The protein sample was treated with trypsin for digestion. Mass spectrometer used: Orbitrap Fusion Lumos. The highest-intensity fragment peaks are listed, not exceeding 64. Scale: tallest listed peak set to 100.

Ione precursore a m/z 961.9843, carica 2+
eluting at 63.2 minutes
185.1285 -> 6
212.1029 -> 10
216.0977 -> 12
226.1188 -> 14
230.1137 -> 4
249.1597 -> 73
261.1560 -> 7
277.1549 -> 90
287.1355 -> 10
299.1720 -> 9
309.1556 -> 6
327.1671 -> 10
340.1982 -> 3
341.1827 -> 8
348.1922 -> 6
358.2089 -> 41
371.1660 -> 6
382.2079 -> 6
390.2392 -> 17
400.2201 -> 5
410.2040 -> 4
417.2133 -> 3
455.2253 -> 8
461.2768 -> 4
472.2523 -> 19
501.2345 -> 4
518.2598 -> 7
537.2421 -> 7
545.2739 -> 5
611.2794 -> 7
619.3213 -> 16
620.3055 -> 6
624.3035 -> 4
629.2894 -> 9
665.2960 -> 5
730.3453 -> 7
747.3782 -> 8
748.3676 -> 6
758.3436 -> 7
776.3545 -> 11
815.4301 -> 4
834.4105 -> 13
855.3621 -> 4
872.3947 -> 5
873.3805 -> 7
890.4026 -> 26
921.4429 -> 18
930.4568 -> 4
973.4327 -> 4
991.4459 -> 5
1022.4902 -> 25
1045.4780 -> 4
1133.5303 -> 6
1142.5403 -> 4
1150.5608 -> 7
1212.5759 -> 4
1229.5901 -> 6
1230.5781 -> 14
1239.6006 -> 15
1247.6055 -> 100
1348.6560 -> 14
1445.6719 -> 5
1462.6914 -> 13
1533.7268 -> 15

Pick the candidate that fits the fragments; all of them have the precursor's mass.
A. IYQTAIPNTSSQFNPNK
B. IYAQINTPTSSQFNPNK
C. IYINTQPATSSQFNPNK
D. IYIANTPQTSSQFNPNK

Chosen: D (IYIANTPQTSSQFNPNK). Matched ions (b and y): 9 for A, 10 for B, 11 for C and 16 for D.

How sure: secure
Annotation: 261.1560 y2, 358.2089 y3, 472.2523 y4, 619.3213 y5, 747.3782 y6, 834.4105 y7, 921.4429 y8, 1022.4902 y9, 1247.6055 y11, 624.3035 y11^2, 1348.6560 y12, 1462.6914 y13, 1533.7268 y14, 277.1549 b2, 390.2392 b3, 461.2768 b4, 340.1982 y3-H2O, 341.1827 y3-NH3, 455.2253 y4-NH3, 730.3453 y6-NH3, 1133.5303 y10-NH3, 1229.5901 y11-H2O, 1230.5781 y11-NH3, 1445.6719 y13-NH3, 249.1597 a2, 185.1285 internal IA, 212.1029 internal NP, 216.0977 internal NT, 226.1188 internal PQ, 230.1137 internal QT, 287.1355 internal ANT, 299.1720 internal IAN, 309.1556 internal TPQ-H2O, 327.1671 internal TPQ, 348.1922 internal YIA, 400.2201 internal IANT, 501.2345 internal PQTSS, 629.2894 internal PQTSSQ